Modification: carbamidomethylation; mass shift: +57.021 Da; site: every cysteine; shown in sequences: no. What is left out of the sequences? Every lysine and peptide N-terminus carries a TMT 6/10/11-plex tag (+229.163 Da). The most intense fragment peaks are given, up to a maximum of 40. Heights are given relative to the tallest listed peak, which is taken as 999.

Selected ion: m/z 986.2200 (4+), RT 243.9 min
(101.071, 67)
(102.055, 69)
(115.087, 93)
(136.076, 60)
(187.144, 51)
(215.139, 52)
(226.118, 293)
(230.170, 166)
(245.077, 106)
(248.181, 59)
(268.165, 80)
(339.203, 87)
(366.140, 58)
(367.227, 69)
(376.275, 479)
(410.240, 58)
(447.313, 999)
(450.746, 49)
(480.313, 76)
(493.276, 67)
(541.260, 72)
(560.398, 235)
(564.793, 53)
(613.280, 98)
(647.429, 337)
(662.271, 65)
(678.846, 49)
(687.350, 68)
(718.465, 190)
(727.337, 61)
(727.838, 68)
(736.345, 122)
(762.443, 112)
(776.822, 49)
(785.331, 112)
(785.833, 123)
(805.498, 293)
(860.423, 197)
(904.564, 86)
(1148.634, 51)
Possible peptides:
1) HLS(ph)NVSS(ph)TGS(ph)IDMVDSPQLATLADEVSASLAK	less likely
2) HLS(ph)NVS(ph)S(ph)TGSIDMVDSPQLATLADEVSASLAK	less likely
3) HLS(ph)NVS(ph)STGS(ph)IDMVDSPQLATLADEVSASLAK	less likely
4) HLS(ph)NVSS(ph)T(ph)GSIDMVDSPQLATLADEVSASLAK	less likely
Too few site-determining ions to place the modification firmly.
Peak annotations (best match): [(376.275, "y1"), (447.313, "y2"), (560.398, "y3"), (647.429, "y4"), (718.465, "y5"), (805.498, "y6"), (904.564, "y7"), (1148.634, "y9"), (367.227, "b1"), (480.313, "b2"), (860.423, "b5"), (762.443, "b5-H3PO4"), (785.331, "b12-H3PO4^2+"), (187.144, "int TL-CO"), (215.139, "int TL"), (226.118, "int PQ"), (245.077, "int DE"), (339.203, "int PQL"), (410.240, "int PQLA"), (101.071, "imm. Q"), (102.055, "imm. E"), (230.170, "whole tag"), (785.833, "b12-H3PO4^2+ iso1")]

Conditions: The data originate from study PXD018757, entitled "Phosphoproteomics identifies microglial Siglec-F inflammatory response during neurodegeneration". Sample species: Mus musculus. Conditions of this sample: method: TMT labelled, phosphopeptide enrichment, LC-MS/MS. Peptides were produced with trypsin as the protease. Method used for fragmentation: HCD.